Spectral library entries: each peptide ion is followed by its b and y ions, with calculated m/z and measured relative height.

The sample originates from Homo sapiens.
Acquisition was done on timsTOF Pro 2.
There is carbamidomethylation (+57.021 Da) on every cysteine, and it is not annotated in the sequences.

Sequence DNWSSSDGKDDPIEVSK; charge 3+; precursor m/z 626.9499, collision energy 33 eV
230.08, 16 b(2)
333.21, 49 y(3)
462.26, 32 y(4)
515.77, 50 y(9)^2+
544.29, 49 y(10)^2+
575.34, 32 y(5)
590.22, 21 b(5)
601.80, 34 y(11)^2+
645.31, 37 y(12)^2+
672.39, 44 y(6)
677.25, 29 b(6)
688.83, 41 y(13)^2+
732.35, 100 y(14)^2+
787.42, 25 y(7)
792.28, 16 b(7)
825.39, 35 y(15)^2+
866.87, 63 b(16)^2+
902.45, 28 y(8)
1087.56, 43 y(10)
1202.59, 14 y(11)
1207.45, 12 b(11)
1376.65, 15 y(13)

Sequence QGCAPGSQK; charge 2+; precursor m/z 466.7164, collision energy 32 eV
362.20, 79 y(3)
417.16, 73 b(4)
419.22, 66 y(4)
514.21, 8 b(5)
571.23, 57 b(6)
804.37, 100 y(8)

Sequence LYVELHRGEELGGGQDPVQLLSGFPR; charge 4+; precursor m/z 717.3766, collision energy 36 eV
277.15, 22 b(2)
419.24, 21 y(3)
476.26, 35 y(4)
505.27, 18 b(4)
549.29, 43 b(9)^2+
563.29, 53 y(5)
618.35, 20 b(5)
670.35, 31 b(11)^2+
676.38, 74 y(6)
698.86, 38 b(12)^2+
727.38, 25 b(13)^2+
755.41, 8 b(6)
755.89, 29 b(14)^2+
764.40, 25 y(15)^2+
789.46, 29 y(7)
819.92, 30 b(15)^2+
820.94, 30 y(16)^2+
877.43, 100 b(16)^2+
885.46, 19 y(17)^2+
911.51, 28 b(7)
917.52, 74 y(8)
925.96, 31 b(17)^2+
975.49, 38 b(18)^2+
1016.59, 16 y(9)
1039.52, 29 b(19)^2+
1096.06, 47 b(20)^2+
1097.57, 14 b(9)
1113.64, 14 y(10)
1228.67, 4 y(11)
1527.79, 8 y(15)